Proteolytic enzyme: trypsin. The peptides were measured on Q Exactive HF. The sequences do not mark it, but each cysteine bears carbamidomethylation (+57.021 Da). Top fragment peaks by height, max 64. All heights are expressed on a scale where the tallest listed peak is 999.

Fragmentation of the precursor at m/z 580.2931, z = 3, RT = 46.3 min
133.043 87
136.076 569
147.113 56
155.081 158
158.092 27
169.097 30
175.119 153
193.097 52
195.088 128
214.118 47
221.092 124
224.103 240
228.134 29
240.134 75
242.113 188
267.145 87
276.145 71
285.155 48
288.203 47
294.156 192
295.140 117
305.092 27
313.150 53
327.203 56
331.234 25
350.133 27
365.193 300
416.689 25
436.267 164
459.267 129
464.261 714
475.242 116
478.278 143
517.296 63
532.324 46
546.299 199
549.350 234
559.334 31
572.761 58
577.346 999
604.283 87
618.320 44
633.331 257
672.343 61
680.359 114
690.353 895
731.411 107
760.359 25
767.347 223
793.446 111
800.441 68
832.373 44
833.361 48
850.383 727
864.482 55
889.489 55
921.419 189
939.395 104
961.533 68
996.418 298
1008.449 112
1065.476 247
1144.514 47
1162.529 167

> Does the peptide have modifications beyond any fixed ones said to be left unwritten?
None to report.

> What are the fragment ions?
* 175.119 = y1 +R
* 288.203 = y2 +L
* 459.267 = y4 +GN
* 546.299 = y5 +S
* 633.331 = y6 +S
* 690.353 = y7 +G
* 850.383 = y8 +C
* 921.419 = y9 +A
* 1008.449 = y10 +S
* 1065.476 = y11 +G
* 1162.529 = y12 +P
* 195.088 = b2 +HG
* 294.156 = b3 +V
* 365.193 = b4 +A
* 464.261 = b5 +V
* 577.346 = b6 +I
* 889.489 = b10
* 158.092 = y1-NH3
* 672.343 = y7-H2O
* 832.373 = y8-H2O
* 833.361 = y8-NH3
* 416.689 = y8-H2O^2
* 1144.514 = y12-H2O
* 572.761 = y12-H2O^2
* 276.145 = b3-H2O
* 559.334 = b6-H2O
* 800.441 = b9-H2O
* 436.267 = a5
* 549.350 = a6
* 155.081 = internal PG
* 224.103 = internal PGS-H2O
* 228.134 = internal NL
* 242.113 = internal PGS
* 285.155 = internal GNL
* 305.092 = internal CGS
* 313.150 = internal PGSA
* 327.203 = internal GVAV
* 133.043 = imm(C(cam))

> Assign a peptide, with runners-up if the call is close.
  HGVAVIPGSACGSSGNLR (near certain, 99%)
Likely co-fragmented peptide: YGGDYEWNR (2+), giving b2 221.092, y3 475.242, y4 604.283, y5 767.347, y7 939.395, y8 996.418